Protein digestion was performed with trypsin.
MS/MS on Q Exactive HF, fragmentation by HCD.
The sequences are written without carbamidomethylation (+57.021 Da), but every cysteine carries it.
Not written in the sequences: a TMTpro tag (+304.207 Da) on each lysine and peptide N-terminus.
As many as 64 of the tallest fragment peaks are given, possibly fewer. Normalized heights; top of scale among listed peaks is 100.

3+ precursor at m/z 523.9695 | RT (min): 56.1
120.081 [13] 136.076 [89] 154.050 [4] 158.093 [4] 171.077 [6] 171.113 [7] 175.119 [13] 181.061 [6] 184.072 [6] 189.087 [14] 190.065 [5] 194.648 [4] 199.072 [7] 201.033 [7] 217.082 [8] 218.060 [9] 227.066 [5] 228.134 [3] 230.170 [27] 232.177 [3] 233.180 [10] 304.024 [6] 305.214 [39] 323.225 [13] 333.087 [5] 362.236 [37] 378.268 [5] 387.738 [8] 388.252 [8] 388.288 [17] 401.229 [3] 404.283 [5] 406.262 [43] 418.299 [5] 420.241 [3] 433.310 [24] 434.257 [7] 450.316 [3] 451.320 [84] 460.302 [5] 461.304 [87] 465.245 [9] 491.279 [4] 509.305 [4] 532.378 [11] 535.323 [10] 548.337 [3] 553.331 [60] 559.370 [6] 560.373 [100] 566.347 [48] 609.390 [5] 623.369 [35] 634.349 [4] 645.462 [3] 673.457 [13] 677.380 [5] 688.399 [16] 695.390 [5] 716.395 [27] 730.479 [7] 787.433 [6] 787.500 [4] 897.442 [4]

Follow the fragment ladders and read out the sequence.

For precursor m/z 523.9695 and charge 3+: neutral mass 1568.887 Da.

y-ion series, C-terminus onward, starting at 19.018 (water plus a proton):
y1 451.320: +432.302 = K(+304.21)
y2 566.347: +115.027 = D
y3 623.369: +57.022 = G
y(n) 897.442: +274.073 = possibly C(+57.02) + N (order not shown)
From the final y ion to the full peptide (MH+): 672.45 = a gap (residues unknown)

b ions read from the N-terminal end; the starting point is a proton (1.007):
b1 362.236: +361.229 = G with the terminal +304.21
b2 461.304: +99.068 = V
b3 560.373: +99.069 = V
b4 673.457: +113.084 = L/I
b5 730.479: +57.022 = G
b6 787.500: +57.021 = G

Between the cleavages of b 787.500 and y 623.369, by the precursor mass: 160.03 = C(+57.02)

Answer: the peptide is GVVLGGCGDK, with calculated mass 1568.884 Da. The mass differences alone cannot distinguish L from I.

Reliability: confident
Fragment annotation:
  171.113 int LG
  190.065 int GC-28
  218.060 int GC
  228.134 int LGG
  305.214 whole tag
  333.087 int CGD
  362.236 b1
  433.310 a2
  451.320 y1
  461.304 b2
  532.378 a3
  548.337 y2-18
  560.373 b3
  566.347 y2
  623.369 y3
  645.462 a4
  673.457 b4
  730.479 b5
  787.500 b6
  897.442 y6